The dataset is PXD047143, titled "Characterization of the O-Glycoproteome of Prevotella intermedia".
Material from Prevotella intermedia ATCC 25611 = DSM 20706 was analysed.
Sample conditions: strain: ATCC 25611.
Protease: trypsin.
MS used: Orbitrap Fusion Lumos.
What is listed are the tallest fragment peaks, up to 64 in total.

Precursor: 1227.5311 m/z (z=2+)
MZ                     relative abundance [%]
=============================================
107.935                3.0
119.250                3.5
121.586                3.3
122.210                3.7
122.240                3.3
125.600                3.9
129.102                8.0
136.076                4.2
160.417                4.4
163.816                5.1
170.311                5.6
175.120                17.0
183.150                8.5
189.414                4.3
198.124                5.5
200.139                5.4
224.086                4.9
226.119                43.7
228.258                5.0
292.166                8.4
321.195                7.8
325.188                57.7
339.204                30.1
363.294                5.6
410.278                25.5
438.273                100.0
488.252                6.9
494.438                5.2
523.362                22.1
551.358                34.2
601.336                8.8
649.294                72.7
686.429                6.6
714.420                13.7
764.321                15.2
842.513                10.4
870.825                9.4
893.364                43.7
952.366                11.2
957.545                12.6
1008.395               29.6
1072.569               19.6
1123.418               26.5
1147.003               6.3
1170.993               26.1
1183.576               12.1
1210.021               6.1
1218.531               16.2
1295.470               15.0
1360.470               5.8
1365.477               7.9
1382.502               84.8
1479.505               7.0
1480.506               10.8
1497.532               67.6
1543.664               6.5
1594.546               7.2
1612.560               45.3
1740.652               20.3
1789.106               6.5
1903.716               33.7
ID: LPQVIYKDN(+0.98)SGDDDEDSGNSER (almost certain)
PTMs: deamidation on N9
Molecular formula: C99H152N28O45
Theoretical neutral mass: 2453.0466 Da
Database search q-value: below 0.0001
Order not fixed by the main ion series: P2-Q3, G11-D12, S17-E21
Peak labels: 136.076 Y immonium; 175.120 y1+; 183.150 a2+; 198.124 int(PQ-CO); 226.119 int(PQ); 292.166 int(YK); 321.195 b3-H2O+; 325.188 int(PQV); 339.204 b3+; 410.278 a4+; 438.273 b4+; 523.362 a5+; 551.358 b5+; 601.336 int(PQVIY); 649.294 y6+; 686.429 a6+; 714.420 b6+; 764.321 y7+; 842.513 b7+; 870.825 y16++; 893.364 y8+; 952.366 y17++; 957.545 b8+; 1008.395 y9+; 1072.569 b9+; 1123.418 y10+; 1170.993 y21++; 1218.531 p-H2O++; 1295.470 y12+; 1365.477 y13-NH3+; 1382.502 y13+; 1479.505 y14-H2O+; 1480.506 y14-NH3+; 1497.532 y14+; 1594.546 y15-H2O+; 1612.560 y15+; 1740.652 y16+; 1903.716 y17+